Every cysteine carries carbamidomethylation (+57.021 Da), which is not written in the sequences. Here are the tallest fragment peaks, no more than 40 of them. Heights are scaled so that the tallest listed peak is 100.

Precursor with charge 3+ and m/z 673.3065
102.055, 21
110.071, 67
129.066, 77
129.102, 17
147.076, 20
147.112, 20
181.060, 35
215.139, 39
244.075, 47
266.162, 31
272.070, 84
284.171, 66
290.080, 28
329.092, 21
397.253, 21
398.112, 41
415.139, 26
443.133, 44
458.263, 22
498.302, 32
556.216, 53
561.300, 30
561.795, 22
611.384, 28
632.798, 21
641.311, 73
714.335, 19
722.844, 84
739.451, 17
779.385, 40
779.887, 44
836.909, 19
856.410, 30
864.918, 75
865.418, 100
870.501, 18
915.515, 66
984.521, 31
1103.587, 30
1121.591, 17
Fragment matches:
865.418,y14++ iso1
722.844,y11++
272.070,b2-H2O
864.918,y14++
641.311,y10++
110.071,Imm-H
284.171,y2
556.216,b5-H2O
443.133,b4-H2O
779.887,y12++ iso1
779.385,y12++
215.139,int(LT)
498.302,y4
984.521,y8
266.162,y2-H2O
561.300,y9++
856.410,y14-NH3++
1103.587,y9-H2O
611.384,y5
290.080,b2
561.795,y9++ iso1
102.055,a1
329.092,b3-H2O
397.253,y3
632.798,y10-NH3++
147.112,y1
714.335,y11-NH3++
870.501,y7
739.451,y6
1121.591,y9
129.102,y1-H2O
Rank 1: ECGNLYCHNMQLTLHK (0.99)
Mass error: +0.4 ppm | Intensity explained: 78% | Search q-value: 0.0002 | Precursor neutral mass: 2016.898 Da | Residues whose order the peaks leave open: E1-C2, G3-N4

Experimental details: Fragmentation was carried out by HCD, with Orbitrap Fusion ETD as the instrument. These are synthetic peptides, not a digest.